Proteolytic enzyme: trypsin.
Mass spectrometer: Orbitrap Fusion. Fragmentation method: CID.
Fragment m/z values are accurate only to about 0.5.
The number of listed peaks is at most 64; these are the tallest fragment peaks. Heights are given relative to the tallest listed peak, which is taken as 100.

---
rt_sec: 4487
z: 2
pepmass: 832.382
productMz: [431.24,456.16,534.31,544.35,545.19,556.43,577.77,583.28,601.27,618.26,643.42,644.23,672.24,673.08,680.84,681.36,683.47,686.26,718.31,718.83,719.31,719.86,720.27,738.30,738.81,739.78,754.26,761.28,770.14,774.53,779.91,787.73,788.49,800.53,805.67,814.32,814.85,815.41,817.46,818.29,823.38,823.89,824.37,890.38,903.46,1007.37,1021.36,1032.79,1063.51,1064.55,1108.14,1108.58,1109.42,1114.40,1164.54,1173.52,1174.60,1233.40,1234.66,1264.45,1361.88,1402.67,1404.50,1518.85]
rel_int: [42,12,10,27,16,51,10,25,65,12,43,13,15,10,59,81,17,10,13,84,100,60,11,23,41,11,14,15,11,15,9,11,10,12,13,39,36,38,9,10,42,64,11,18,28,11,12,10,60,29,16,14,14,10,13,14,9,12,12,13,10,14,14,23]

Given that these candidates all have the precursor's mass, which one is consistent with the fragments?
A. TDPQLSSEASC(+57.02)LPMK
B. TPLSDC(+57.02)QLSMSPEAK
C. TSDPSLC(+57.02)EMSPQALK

C.

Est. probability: 0.99
Interpreted peaks:
556.43  y5
583.28  b6-H2O
601.27  b6
643.42  y6
644.23  y6+i
680.84  y12²⁺
738.81  y13²⁺
761.28  b7
774.53  y7
823.38  prec-H2O²⁺
890.38  b8
903.46  y8
1021.36  b9
1063.51  y9
1064.55  y9+i
1108.58  b10
1404.50  b13